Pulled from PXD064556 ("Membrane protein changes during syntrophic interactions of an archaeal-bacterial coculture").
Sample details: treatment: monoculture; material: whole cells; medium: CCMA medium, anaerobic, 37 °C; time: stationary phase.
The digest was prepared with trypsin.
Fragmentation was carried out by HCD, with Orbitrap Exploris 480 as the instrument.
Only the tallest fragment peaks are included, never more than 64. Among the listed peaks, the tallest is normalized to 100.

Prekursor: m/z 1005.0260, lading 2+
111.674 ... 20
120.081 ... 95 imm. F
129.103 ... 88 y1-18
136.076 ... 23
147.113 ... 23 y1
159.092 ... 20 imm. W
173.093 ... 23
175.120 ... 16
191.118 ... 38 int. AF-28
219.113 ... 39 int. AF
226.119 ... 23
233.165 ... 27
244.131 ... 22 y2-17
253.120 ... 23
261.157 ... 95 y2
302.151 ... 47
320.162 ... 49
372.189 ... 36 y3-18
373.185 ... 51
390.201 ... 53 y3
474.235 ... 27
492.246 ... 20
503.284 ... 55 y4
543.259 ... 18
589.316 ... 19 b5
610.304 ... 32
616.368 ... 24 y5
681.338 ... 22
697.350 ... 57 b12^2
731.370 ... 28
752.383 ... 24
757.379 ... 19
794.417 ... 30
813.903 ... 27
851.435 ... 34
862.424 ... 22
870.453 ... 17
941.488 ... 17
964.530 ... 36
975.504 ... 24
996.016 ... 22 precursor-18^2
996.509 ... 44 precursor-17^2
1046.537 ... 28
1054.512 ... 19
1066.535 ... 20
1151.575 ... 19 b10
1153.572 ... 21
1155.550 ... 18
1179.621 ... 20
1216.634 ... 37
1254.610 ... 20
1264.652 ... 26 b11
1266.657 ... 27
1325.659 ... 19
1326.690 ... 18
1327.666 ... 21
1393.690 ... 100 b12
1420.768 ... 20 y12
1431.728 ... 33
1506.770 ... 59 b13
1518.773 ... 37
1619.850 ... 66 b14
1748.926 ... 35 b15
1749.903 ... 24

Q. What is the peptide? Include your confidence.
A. AAFWLSGRDFLEIIENK (0.90)

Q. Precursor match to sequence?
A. Error -2.2 ppm vs. calculated m/z 1005.0282.

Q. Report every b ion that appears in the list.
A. b5, b10, b11, b12, b13, b14 and b15.